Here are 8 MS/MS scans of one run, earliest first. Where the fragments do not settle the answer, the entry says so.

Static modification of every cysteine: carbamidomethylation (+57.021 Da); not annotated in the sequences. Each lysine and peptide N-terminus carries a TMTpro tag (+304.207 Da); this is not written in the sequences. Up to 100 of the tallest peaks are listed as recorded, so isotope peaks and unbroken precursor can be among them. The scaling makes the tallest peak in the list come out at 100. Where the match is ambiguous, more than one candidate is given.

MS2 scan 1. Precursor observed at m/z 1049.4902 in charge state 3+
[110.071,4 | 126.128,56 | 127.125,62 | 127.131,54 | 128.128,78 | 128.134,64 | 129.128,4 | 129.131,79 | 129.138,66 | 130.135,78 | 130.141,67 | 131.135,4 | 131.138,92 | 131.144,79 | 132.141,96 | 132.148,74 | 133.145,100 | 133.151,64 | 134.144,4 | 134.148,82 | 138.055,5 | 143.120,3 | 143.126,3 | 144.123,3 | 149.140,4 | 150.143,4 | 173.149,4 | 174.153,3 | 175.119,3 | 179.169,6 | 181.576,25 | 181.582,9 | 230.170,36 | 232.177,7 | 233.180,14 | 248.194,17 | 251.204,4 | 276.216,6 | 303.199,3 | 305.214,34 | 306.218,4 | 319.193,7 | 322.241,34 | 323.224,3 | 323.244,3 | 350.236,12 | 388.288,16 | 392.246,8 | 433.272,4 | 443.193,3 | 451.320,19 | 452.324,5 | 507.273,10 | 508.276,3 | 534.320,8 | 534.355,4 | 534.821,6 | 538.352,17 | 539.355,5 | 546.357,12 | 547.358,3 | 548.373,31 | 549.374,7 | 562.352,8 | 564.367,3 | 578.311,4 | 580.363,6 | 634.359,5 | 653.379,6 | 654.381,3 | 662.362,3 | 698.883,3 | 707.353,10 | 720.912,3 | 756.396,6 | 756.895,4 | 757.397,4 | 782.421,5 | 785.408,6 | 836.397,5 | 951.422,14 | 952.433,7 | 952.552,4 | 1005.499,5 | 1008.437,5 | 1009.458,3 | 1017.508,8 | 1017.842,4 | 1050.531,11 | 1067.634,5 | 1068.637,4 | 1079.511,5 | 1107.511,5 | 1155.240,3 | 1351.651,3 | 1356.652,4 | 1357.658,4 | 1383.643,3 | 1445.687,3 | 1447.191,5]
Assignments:
ion	m/z
reporter	133.15
reporter	132.14
reporter	131.14
reporter	134.15
reporter	129.13
reporter	131.14
reporter	128.13
reporter	130.14
reporter	132.15
reporter	130.14
reporter	129.14
reporter	128.13
reporter	133.15
reporter	127.13
reporter	126.13
reporter	127.13
cleaved tag	305.21
y(1)	451.32
y(2)	538.35
b(4)^2	534.32
b(8)^2	756.40
b(4)^2+i	534.82
y(3)	653.38
b(4)	1067.63
y(2)+i	539.36
y(4)	782.42
b(6)^2	634.36
y(1)+i	452.32
b(1)	433.27
b(8)^2+2i	757.40
reporter	129.13
reporter	131.14
b(8)^2+i	756.90
reporter	134.14
b(4)+i	1068.64
cleaved tag+i	306.22
b(7)^2	698.88
y(3)+i	654.38
y(6)-NH3	1009.46
Peptide matches:
1. QKSDAEEDGVTGS(ph)QDEEDSK (45%)
2. QKSDAEEDGVT(ph)GSQDEEDSK (40%)
Organism: Mus musculus

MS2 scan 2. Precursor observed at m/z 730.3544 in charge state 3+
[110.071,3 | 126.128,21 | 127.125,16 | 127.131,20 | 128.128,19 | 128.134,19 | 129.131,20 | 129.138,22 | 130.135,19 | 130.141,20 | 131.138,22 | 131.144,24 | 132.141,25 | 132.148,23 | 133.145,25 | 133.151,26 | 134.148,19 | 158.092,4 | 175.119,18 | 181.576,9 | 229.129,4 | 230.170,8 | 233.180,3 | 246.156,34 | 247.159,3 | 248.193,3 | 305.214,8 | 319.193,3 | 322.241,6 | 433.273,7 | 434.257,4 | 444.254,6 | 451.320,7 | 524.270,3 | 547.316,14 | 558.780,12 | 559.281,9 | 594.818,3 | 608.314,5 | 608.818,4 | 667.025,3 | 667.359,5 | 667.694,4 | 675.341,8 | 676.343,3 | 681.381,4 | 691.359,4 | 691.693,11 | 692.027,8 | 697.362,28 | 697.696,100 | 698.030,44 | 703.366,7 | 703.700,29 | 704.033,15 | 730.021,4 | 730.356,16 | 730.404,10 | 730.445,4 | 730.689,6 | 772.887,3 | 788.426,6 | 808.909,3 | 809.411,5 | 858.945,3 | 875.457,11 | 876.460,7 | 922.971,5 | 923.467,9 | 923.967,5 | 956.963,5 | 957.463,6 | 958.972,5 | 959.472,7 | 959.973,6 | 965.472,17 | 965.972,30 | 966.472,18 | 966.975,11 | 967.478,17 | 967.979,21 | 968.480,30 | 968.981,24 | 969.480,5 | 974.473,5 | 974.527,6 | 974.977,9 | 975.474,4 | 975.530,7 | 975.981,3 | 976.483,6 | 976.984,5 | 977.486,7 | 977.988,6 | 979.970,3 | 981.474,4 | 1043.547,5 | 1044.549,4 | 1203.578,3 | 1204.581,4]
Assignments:
ion	m/z
precursor-H3PO4^3+i	697.70
precursor-H3PO4^3+2i	698.03
y(2)	246.16
precursor-H3PO4^3	697.36
reporter	133.15
reporter	132.14
reporter	133.15
reporter	131.14
reporter	132.15
reporter	129.14
reporter	131.14
reporter	126.13
reporter	127.13
reporter	129.13
reporter	130.14
reporter	128.13
reporter	130.14
reporter	128.13
reporter	134.15
y(1)	175.12
precursor^3+i	730.36
reporter	127.13
b(2)	547.32
b(7)-H3PO4^2	558.78
y(8)	875.46
b(14)-H3PO4^2+i	923.47
b(7)-H3PO4^2+i	559.28
cleaved tag	305.21
y(6)	675.34
y(8)+i	876.46
y(9)+i	975.53
b(1)	433.27
precursor^3+2i	730.69
y(9)	974.53
b(5)^2	444.25
y(7)	788.43
b(12)-H3PO4^2+i	809.41
y(10)-H3PO4	1043.55
b(14)-H3PO4^2	922.97
b(8)-H3PO4^2	608.31
b(14)-H3PO4^2+2i	923.97
y(2)-NH3	229.13
y(11)-H3PO4+i	1204.58
b(8)-H3PO4^2+i	608.82
y(10)-H3PO4+i	1044.55
y(1)-NH3	158.09
precursor^3	730.02
b(12)-H3PO4^2	808.91
y(6)+i	676.34
y(11)-H3PO4	1203.58
y(2)+i	247.16
b(6)^2	524.27
Peptide matches:
1. QNPSRCS(ph)VSLSNVEAR via the M+1 peak (99%)
Modifications: phosphorylation on S7; Theoretical neutral mass: 2187.0428 Da; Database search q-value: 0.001; Organism: Mus musculus; Stretches of unproven order: P3-R5, S11-E14

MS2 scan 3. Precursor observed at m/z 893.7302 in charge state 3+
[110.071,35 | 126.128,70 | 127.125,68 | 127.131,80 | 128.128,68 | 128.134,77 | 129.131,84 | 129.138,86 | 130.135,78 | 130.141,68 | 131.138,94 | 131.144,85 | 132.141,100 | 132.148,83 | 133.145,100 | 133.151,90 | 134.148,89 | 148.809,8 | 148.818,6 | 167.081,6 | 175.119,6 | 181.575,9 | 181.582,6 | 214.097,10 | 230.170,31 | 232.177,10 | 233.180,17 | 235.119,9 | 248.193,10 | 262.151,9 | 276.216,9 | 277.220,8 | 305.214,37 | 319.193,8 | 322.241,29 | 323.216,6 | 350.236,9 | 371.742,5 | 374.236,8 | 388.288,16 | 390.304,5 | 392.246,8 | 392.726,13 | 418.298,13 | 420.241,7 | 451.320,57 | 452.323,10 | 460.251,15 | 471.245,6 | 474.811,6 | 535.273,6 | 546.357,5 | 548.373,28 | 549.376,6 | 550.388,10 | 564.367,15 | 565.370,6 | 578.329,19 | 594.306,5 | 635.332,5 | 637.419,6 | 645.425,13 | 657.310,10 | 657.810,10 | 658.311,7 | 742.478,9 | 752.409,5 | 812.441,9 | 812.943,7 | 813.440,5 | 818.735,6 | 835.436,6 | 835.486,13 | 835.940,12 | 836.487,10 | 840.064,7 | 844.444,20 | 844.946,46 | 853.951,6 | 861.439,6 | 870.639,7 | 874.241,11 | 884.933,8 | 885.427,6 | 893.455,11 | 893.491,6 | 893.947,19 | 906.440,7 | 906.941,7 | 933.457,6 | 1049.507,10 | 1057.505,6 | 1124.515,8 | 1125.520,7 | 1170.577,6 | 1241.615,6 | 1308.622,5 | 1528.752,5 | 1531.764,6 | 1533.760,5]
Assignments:
ion	m/z
reporter	133.15
reporter	132.14
reporter	131.14
reporter	133.15
reporter	134.15
reporter	129.14
reporter	131.14
reporter	129.13
reporter	132.15
reporter	127.13
reporter	130.14
reporter	128.13
reporter	126.13
reporter	127.13
reporter	130.14
reporter	128.13
y(1)	451.32
cleaved tag	305.21
H immonium	110.07
b(2)	578.33
b(1)	418.30
y(5)-H3PO4	835.49
y(1)+i	452.32
y(2)	550.39
b(8)^2+i	657.81
y(5)-H3PO4+i	836.49
b(8)^2	657.31
b(4)	812.44
b(8)^2+2i	658.31
b(5)^2	471.25
b(6)^2	535.27
y(3)	637.42
y(5)	933.46
b(4)+i	813.44
a(1)	390.30
Peptide matches:
1. LCPHEQEDADCSS(ph)ESVK (75%)
2. LCPHEQEDADCSSES(ph)VK (15%)
Organism: Mus musculus

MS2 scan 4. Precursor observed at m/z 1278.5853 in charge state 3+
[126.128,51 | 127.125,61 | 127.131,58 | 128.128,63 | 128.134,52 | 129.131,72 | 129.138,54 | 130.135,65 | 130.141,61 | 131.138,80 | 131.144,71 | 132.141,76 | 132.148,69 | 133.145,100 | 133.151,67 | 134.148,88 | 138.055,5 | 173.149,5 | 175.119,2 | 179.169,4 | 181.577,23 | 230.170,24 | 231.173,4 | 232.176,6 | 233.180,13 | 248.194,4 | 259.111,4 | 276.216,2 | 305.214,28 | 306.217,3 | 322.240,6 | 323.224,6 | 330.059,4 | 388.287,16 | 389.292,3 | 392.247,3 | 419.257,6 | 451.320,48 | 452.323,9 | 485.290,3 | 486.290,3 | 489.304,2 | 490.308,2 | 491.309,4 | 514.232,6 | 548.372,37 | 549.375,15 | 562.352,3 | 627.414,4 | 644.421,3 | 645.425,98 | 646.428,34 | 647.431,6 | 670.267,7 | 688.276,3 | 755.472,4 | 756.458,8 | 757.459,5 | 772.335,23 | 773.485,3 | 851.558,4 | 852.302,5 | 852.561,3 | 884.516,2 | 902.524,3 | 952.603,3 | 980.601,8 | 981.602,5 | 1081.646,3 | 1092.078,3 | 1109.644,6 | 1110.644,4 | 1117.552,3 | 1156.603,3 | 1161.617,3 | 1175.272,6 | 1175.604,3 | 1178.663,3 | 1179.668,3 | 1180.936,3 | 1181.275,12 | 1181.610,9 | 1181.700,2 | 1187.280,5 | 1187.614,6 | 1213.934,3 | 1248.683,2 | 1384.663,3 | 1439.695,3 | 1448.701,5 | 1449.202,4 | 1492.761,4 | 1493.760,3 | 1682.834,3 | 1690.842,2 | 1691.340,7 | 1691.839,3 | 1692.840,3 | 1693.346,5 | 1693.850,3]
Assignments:
ion	m/z
reporter	133.15
y(3)	645.43
reporter	134.15
reporter	131.14
reporter	132.14
reporter	129.13
reporter	131.14
reporter	132.15
reporter	133.15
reporter	130.14
reporter	128.13
reporter	130.14
reporter	127.13
reporter	127.13
reporter	129.14
reporter	128.13
reporter	126.13
y(1)	451.32
y(2)	548.37
y(3)+i	646.43
cleaved tag	305.21
y(2)+i	549.38
y(1)+i	452.32
b(3)	980.60
y(4)-NH3	756.46
y(3)+2i	647.43
b(4)	1109.64
b(1)	419.26
b(3)+i	981.60
y(4)-NH3+i	757.46
b(4)+i	1110.64
y(3)-H2O	627.41
b(2)	851.56
y(4)-H2O	755.47
b(5)-H3PO4	1178.66
a(3)	952.60
y(4)	773.49
a(4)	1081.65
cleaved tag+i	306.22
b(2)+i	852.56
b(5)-H3PO4+i	1179.67
y(5)	902.52
y(5)-H2O	884.52
Peptide matches:
1. NKEES(ph)S(ph)EDEEKES(ph)EEEQPPK (90%)
Modifications: phosphorylation on S5, phosphorylation on S6 and phosphorylation on S13; Theoretical neutral mass: 3832.7364 Da; Precursor mass error: -0.6 ppm; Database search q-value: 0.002; Organism: Mus musculus; Stretches of unproven order: S5-E15

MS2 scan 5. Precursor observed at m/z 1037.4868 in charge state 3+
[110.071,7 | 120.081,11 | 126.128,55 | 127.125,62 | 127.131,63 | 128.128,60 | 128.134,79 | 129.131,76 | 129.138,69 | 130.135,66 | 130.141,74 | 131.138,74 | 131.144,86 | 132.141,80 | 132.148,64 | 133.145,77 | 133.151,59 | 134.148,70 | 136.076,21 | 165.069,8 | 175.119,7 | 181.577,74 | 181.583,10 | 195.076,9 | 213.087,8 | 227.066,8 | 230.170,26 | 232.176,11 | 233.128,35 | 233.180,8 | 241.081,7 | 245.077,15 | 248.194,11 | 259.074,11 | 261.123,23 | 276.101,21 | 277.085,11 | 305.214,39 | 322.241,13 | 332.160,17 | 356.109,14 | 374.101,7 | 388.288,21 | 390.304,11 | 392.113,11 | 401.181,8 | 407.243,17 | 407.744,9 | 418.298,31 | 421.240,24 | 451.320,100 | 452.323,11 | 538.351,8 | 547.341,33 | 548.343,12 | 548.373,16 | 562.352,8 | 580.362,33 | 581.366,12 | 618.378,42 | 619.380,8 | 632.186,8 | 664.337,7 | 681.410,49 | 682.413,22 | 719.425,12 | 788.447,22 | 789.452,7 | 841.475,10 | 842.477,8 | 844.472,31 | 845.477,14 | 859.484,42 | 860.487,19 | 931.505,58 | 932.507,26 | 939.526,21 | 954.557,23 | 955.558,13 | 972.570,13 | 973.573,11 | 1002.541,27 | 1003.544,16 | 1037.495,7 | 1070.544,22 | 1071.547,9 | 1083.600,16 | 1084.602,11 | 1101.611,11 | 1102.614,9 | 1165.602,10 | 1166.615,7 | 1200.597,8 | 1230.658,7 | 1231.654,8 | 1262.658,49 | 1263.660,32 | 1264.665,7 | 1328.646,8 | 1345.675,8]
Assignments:
ion	m/z
y(1)	451.32
reporter	131.14
reporter	132.14
reporter	128.13
reporter	133.15
reporter	129.13
reporter	130.14
reporter	131.14
reporter	134.15
reporter	129.14
reporter	130.14
reporter	132.15
reporter	127.13
reporter	127.13
reporter	128.13
reporter	133.15
y(5)	931.51
reporter	126.13
y(8)	1262.66
y(3)	681.41
b(3)	618.38
b(6)-H3PO4	859.48
cleaved tag	305.21
internal-PY-CO	233.13
y(2)	580.36
b(2)	547.34
y(8)+i	1263.66
b(1)	418.30
y(4)	844.47
y(6)	1002.54
y(5)+i	932.51
internal-PY	261.12
b(5)-H3PO4	788.45
b(7)	1070.54
y(3)+i	682.41
internal-M(ox)Q	276.10
Y immonium	136.08
b(6)-H3PO4+i	860.49
internal-PYA	332.16
y(6)+i	1003.54
internal-ED	245.08
y(4)+i	845.48
b(7)-H3PO4	972.57
b(2)+i	548.34
b(4)	719.43
y(2)+i	581.37
b(8)-H3PO4	1101.61
a(1)	390.30
internal-EM(ox)-H2O	259.07
internal-EM(ox)	277.09
b(7)-H3PO4+i	973.57
internal-DEM(ox)	392.11
y(1)+i	452.32
y(7)	1165.60
b(7)+i	1071.55
b(8)-H3PO4+i	1102.61
y(2)-H2O	562.35
b(3)+i	619.38
b(10)-H3PO4	1345.68
b(9)-H3PO4+i	1231.65
internal-ED-H2O	227.07
internal-DEM(ox)-H2O	374.10
y(7)+i	1166.62
y(8)+2i	1264.67
b(5)-H3PO4+i	789.45
b(9)-H3PO4	1230.66
Peptide matches:
1. LEATS(ph)AIEEDEM(ox)QPYASYTEK via the M+1 peak (98%)
Modifications: phosphorylation on S5 and oxidation on M12; Theoretical neutral mass: 3108.4383 Da; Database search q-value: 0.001; Organism: Mus musculus; Stretches of unproven order: S5-I7, E8-Q13

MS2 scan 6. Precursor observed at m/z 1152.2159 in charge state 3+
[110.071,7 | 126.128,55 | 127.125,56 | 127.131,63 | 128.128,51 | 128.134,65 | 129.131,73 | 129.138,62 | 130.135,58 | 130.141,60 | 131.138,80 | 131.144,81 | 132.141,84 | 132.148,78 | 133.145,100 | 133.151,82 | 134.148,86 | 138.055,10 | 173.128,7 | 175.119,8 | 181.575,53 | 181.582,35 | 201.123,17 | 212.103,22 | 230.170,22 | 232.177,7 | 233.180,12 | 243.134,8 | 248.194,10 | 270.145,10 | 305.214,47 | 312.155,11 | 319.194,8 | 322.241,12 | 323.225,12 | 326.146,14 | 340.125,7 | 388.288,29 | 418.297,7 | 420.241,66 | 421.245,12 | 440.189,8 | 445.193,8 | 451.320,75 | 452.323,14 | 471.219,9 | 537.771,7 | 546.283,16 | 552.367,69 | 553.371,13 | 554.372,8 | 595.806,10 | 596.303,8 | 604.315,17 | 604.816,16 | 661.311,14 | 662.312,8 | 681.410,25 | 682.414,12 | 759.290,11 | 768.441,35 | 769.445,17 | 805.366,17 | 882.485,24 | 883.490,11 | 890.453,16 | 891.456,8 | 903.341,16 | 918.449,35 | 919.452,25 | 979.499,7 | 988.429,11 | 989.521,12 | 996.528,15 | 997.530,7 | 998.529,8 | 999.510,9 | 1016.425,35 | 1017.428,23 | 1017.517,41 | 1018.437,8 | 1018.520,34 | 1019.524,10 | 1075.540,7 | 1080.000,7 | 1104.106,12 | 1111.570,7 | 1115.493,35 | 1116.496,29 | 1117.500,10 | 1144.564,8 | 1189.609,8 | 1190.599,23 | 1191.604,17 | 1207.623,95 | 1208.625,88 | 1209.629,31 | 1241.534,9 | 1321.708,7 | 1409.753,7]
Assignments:
ion	m/z
reporter	133.15
y(8)	1207.62
y(8)+i	1208.63
reporter	134.15
reporter	132.14
reporter	133.15
reporter	131.14
reporter	131.14
reporter	132.15
y(1)	451.32
reporter	129.13
y(2)	552.37
b(1)	420.24
reporter	128.13
reporter	127.13
reporter	129.14
reporter	130.14
reporter	130.14
reporter	127.13
reporter	126.13
reporter	128.13
cleaved tag	305.21
b(8)-H2O	1017.52
b(7)-H2O	918.45
y(4)	768.44
b(8)-H2O+i	1018.52
y(8)+2i	1209.63
b(7)-H2O+i	919.45
y(3)	681.41
y(5)	882.49
y(8)-NH3	1190.60
internal-PN	212.10
y(8)^2	604.32
y(8)-NH3+i	1191.60
y(4)+i	769.45
internal-SI	201.12
b(6)-H2O	805.37
y(8)^2+i	604.82
b(3)-H2O	546.28
y(6)	996.53
y(1)+i	452.32
b(4)-H2O	661.31
internal-PNN	326.15
y(2)+i	553.37
b(1)+i	421.25
y(3)+i	682.41
y(5)+i	883.49
b(8)-H2O+2i	1019.52
y(8)-NH3^2	595.81
b(10)-H2O	1241.53
internal-SDLE	445.19
b(4)-H2O+i	662.31
y(8)-H2O	1189.61
internal-LE	243.13
internal-PNNN	440.19
y(8)-NH3^2+i	596.30
y(2)+2i	554.37
y(6)+2i	998.53
internal-SI-CO	173.13
y(6)-NH3	979.50
y(6)+i	997.53
Peptide matches:
1. N(deam)GSDSGLVGS(ph)GSSISDLESLPNNNSETK (90%)
Modifications: deamidation on N1 and phosphorylation on S10; Theoretical neutral mass: 3453.6281 Da; Precursor mass error: -0.7 ppm; Organism: Mus musculus; Stretches of unproven order: G2-L20, P21-N22

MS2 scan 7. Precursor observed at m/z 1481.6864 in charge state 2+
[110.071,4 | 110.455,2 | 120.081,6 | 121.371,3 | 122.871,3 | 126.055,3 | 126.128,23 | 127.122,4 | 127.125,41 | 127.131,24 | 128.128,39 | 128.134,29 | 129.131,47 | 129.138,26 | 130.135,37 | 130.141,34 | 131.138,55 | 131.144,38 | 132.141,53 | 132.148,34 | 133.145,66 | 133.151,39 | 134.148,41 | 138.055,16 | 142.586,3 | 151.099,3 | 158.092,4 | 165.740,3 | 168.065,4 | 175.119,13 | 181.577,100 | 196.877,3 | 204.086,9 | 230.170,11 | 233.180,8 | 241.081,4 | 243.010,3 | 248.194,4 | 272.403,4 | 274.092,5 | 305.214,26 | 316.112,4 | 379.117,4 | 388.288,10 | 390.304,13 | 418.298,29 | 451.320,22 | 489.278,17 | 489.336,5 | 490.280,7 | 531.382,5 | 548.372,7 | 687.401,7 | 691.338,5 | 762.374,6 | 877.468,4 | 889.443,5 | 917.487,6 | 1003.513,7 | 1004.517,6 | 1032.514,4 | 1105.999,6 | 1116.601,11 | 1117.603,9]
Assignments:
ion	m/z
reporter	133.15
reporter	131.14
reporter	132.14
reporter	129.13
reporter	134.15
reporter	127.13
reporter	133.15
reporter	128.13
reporter	131.14
reporter	130.14
reporter	132.15
reporter	130.14
reporter	128.13
b(1)	418.30
cleaved tag	305.21
reporter	129.14
reporter	127.13
reporter	126.13
y(4)	489.28
a(1)	390.30
y(1)	175.12
y(10)	1116.60
y(10)+i	1117.60
y(9)	1003.51
y(4)+i	490.28
b(4)-H3PO4	687.40
b(6)-H3PO4	917.49
y(9)+i	1004.52
y(7)	762.37
b(2)	489.34
y(6)	691.34
b(7)-H3PO4	1032.51
reporter	127.12
y(1)-NH3	158.09
Peptide matches:
1. LAS(ph)ETEDNDNSLGDILQASDNLSR via the M+1 peak (75%)
2. LASET(ph)EDNDNSLGDILQASDNLSR via the M+1 peak (15%)
Organism: Mus musculus

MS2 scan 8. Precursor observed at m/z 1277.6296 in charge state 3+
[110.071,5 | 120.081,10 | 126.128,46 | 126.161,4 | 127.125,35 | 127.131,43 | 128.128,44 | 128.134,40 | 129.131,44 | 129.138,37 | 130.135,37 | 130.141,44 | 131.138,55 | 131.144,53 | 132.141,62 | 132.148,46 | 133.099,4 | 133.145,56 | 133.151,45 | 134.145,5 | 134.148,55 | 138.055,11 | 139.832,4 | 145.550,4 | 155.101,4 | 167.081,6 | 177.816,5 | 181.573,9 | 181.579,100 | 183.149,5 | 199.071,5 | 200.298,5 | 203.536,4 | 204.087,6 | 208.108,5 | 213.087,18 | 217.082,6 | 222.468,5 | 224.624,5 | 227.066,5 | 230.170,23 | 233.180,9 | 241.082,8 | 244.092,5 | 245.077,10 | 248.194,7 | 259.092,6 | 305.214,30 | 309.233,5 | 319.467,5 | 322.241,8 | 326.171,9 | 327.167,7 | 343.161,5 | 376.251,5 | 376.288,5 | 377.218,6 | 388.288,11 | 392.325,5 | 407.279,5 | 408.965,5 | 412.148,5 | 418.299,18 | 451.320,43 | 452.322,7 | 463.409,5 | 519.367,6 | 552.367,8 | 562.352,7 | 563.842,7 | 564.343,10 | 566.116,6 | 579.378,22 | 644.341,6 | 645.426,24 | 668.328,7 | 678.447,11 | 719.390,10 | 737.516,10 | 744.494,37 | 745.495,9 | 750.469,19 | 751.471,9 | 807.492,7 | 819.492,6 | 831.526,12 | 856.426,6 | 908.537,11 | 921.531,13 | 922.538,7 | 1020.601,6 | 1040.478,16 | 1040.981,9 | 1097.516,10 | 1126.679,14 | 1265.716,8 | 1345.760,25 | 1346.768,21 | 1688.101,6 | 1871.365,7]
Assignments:
ion	m/z
reporter	132.14
reporter	133.15
reporter	131.14
reporter	134.15
reporter	131.14
reporter	126.13
reporter	132.15
reporter	133.15
reporter	129.13
reporter	128.13
reporter	130.14
y(1)	451.32
reporter	127.13
reporter	128.13
b(4)	744.49
reporter	130.14
reporter	129.14
reporter	127.13
cleaved tag	305.21
y(9)	1345.76
b(3)	645.43
y(2)	579.38
y(9)+i	1346.77
b(1)	418.30
y(5)	921.53
b(5)	831.53
y(3)	678.45
internal-PDI	326.17
b(4)+i	745.50
y(4)	807.49
y(5)+i	922.54
y(1)+i	452.32
internal-PDIVNE	668.33
y(2)-NH3	562.35
y(6)	1020.60
reporter	134.15
internal-VNE	343.16
internal-EGG	244.09
Peptide matches:
1. LQVVSES(ph)EEEGGADEEEALVPDIVNEVQK via the M+1 peak (90%)
Modifications: phosphorylation on S7; Theoretical neutral mass: 3828.8691 Da; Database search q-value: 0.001; Organism: Mus musculus; Stretches of unproven order: Q2-V3, E6-V20, P21-I23

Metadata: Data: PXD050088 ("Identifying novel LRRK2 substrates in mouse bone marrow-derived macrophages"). Organism of origin: Mus musculus. The sample: material: bone marrow-derived macrophages. Digestion was done with trypsin. Which instrument and fragmentation? Orbitrap Eclipse and HCD.